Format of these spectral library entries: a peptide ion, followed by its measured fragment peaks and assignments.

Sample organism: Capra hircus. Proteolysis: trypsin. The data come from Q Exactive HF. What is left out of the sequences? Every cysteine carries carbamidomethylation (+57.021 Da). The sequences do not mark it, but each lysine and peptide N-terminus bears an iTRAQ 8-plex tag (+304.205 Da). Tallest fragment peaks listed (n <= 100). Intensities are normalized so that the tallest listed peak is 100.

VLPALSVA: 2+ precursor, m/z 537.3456
x=103.545 | h=1.2
x=110.071 | h=1.3
x=136.076 | h=2.2
x=139.087 | h=2.8
x=141.104 | h=12.1
x=143.106 | h=1.8
x=145.100 | h=6.5
x=147.110 | h=6.7
x=153.108 | h=2.0
x=159.113 | h=23.4 | label=internal SV-CO
x=167.184 | h=1.3
x=169.097 | h=16.6 | label=internal PA
x=183.114 | h=3.5 | label=internal LS-H2O
x=183.150 | h=3.7 | label=internal LP-CO
x=187.108 | h=8.8 | label=internal SV
x=189.124 | h=8.0 | label=y2
x=201.124 | h=3.0 | label=internal LS
x=201.183 | h=3.4
x=203.184 | h=3.3
x=205.190 | h=1.5
x=211.145 | h=3.1 | label=internal LP
x=217.135 | h=1.2
x=219.193 | h=3.2
x=220.097 | h=2.8
x=221.196 | h=1.7
x=227.413 | h=4.6
x=238.120 | h=2.2
x=248.092 | h=1.3
x=254.151 | h=2.2
x=254.186 | h=1.5
x=259.185 | h=3.1
x=271.183 | h=1.3
x=281.151 | h=1.7
x=282.181 | h=6.0 | label=internal LPA
x=304.226 | h=2.9
x=305.208 | h=12.3 | label=whole tag
x=307.711 | h=9.6
x=343.232 | h=1.4
x=351.203 | h=17.8
x=352.202 | h=1.4
x=369.214 | h=1.8 | label=internal PALS
x=376.283 | h=8.2 | label=a1
x=381.904 | h=1.2
x=403.286 | h=4.2
x=404.277 | h=91.7 | label=b1
x=451.314 | h=2.0
x=452.271 | h=1.7
x=464.297 | h=1.3
x=489.366 | h=10.6 | label=a2
x=516.363 | h=1.4
x=517.362 | h=100.0 | label=b2
x=519.339 | h=2.1
x=598.389 | h=2.0
x=614.417 | h=3.5 | label=b3
x=650.391 | h=3.2
x=657.456 | h=7.3 | label=a4
x=685.452 | h=37.1 | label=b4
x=701.662 | h=1.3
x=798.536 | h=5.0 | label=b5
x=867.556 | h=11.8 | label=b6-H2O
x=870.214 | h=1.3
x=885.566 | h=3.0 | label=b6
ID confidence: 0.98